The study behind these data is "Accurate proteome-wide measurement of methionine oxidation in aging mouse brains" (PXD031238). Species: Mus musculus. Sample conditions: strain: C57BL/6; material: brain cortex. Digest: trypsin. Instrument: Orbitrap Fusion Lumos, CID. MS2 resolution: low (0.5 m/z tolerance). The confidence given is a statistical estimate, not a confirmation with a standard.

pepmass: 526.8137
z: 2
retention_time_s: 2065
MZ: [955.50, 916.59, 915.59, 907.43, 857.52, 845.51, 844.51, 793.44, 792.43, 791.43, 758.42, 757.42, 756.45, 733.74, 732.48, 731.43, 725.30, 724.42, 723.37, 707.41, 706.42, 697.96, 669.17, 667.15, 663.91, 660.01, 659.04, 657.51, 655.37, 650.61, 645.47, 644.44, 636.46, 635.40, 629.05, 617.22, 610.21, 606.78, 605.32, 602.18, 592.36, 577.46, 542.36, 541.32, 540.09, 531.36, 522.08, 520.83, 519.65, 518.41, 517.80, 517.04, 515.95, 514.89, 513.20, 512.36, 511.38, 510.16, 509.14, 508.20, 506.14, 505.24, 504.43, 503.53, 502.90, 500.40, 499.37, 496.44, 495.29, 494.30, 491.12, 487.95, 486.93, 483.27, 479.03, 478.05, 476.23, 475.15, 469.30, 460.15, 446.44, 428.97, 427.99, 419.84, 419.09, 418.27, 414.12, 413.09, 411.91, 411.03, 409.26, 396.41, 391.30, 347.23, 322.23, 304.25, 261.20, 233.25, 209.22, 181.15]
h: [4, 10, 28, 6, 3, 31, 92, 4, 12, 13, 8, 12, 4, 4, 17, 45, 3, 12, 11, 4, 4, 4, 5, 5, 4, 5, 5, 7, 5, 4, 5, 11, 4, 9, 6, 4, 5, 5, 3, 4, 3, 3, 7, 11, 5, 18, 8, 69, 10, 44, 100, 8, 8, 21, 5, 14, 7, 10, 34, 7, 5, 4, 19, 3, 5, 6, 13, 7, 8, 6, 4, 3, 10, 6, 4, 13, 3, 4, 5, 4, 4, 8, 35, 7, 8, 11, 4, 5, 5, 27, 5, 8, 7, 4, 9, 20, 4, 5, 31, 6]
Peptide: HALSLIATAR
ID confidence: secure
Modified residues: none
Elemental formula: C46H81N15O13
Precursor error: -0.9 ppm
Matched intensity: 40%
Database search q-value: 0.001
From protein: WD repeat-containing protein 7 (Wdr7, Q920I9)
Residues: 1256-1265
Neutral mass: 1051.613 Da
Stretches of unproven order: T8-R10
Interpreted peaks:
| m/z | ion |
|---|---|
| 181.15 | a2 |
| 209.22 | b2 |
| 304.25 | b3-18 |
| 322.23 | b3 |
| 347.23 | y3 |
| 391.30 | b4-18 |
| 409.26 | b4 |
| 418.27 | y4 |
| 517.80 | prec-18^2 |
| 531.36 | y5 |
| 635.40 | b6 |
| 636.46 | b6 M+1 |
| 644.44 | y6 |
| 645.47 | y6 M+1 |
| 706.42 | b7 |
| 731.43 | y7 |
| 732.48 | y7 M+1 |
| 844.51 | y8 |
| 845.51 | y8 M+1 |
| 915.59 | y9 |
| 916.59 | y9 M+1 |